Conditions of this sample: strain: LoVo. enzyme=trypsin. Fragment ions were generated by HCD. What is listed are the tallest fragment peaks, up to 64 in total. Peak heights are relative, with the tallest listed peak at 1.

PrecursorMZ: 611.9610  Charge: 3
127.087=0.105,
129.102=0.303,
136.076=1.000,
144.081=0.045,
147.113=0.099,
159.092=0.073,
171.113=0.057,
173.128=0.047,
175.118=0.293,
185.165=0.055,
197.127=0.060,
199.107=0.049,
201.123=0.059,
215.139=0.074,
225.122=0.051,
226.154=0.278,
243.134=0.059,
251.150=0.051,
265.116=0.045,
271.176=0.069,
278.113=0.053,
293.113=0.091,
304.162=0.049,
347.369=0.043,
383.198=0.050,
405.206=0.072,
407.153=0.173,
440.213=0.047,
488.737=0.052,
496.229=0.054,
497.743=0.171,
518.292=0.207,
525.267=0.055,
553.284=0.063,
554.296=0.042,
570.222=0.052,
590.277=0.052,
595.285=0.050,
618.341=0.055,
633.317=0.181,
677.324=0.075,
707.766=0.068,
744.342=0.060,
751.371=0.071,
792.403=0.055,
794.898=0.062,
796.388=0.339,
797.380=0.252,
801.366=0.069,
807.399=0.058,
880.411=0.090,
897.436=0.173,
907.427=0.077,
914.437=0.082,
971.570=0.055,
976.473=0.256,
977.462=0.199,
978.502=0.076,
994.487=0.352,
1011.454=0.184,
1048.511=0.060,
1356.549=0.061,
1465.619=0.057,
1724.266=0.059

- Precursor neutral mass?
  Taking the proton mass 1.00728 off the m/z and then multiplying by 3 gives 1832.861 Da.

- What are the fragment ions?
  - 175.118: y1
- 304.162: y2
- 405.206: y3
- 518.292: y4
- 633.317: y5
- 796.388: y6
- 897.436: y7
- 994.487: y8
- 497.743: y8²⁺
- 271.176: b2
- 677.324: b5
- 880.411: y7-NH3
- 440.213: y7-H2O²⁺
- 976.473: y8-H2O
- 977.462: y8-NH3
- 488.737: y8-H2O²⁺
- 127.087: b2-H2O²⁺
- 171.113: internal-PT-CO
- 197.127: internal-LT-H2O
- 199.107: internal-PT
- 215.139: internal-LT
- 265.116: internal-TY
- 278.113: internal-NY
- 293.113: internal-YE
- 407.153: internal-YEN
- 570.222: internal-YENY
- 590.277: internal-PTYDL
- 136.076: Imm-Y

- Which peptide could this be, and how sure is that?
  [+43.0058]-KVYENYPTYDLTER, 0.99